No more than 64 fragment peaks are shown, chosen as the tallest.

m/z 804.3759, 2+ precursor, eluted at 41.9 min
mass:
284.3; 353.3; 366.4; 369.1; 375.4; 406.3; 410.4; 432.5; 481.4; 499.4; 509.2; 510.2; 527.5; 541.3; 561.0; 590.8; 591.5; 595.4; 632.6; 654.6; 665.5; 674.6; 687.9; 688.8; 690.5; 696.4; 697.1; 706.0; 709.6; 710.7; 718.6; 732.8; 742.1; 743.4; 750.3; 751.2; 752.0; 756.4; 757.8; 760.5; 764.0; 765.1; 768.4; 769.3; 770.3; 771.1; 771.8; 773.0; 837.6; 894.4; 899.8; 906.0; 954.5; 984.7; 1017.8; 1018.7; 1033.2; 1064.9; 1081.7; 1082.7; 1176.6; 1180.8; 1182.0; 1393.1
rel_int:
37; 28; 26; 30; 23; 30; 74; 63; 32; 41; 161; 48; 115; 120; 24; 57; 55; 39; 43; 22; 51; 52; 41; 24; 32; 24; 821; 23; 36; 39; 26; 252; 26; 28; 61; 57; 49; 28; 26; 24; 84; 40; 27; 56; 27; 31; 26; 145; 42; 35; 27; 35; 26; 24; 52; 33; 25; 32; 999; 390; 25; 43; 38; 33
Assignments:
mz,ion
375.4,y3
432.5,y4
499.4,a6
509.2,b6-H2O
510.2,b6-H2O iso1
527.5,b6
541.3,y9^2+
595.4,y5
697.1,y12^2+
709.6,y6
732.8,y13^2+
837.6,y7
984.7,y8
1081.7,y9
1082.7,y9 iso1
1180.8,y10
1182.0,y10 iso1
Best hit: GSAPDVPM[+15.9949]QNYGSLR
Estimated confidence: 99%
Explained intensity: 64% | Backbone bonds with an ion: 10 of 14 | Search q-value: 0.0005 | Precursor neutral mass: 1606.737 Da

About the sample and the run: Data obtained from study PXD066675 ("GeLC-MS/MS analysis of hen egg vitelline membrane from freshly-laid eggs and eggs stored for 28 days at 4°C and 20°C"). Organism(s): Gallus gallus. The study asks how the proteome of the hen egg vitelline membrane changes during 28 days of egg storage at 4 °C and at 20 °C. Membranes from freshly laid eggs and from stored eggs were pooled (six pools of four eggs per condition) and analysed by label-free GeLC-MS/MS in technical triplicate. The sample: strain: Lohmann Tradition laying hens; material: egg vitelline membrane; time: 28 days storage; treatment: storage at 4 °C. The enzyme used for digestion was trypsin. The experiment used LTQ Orbitrap Velos as its mass spectrometer. Fragment masses are of low resolution, good to about 0.5 m/z.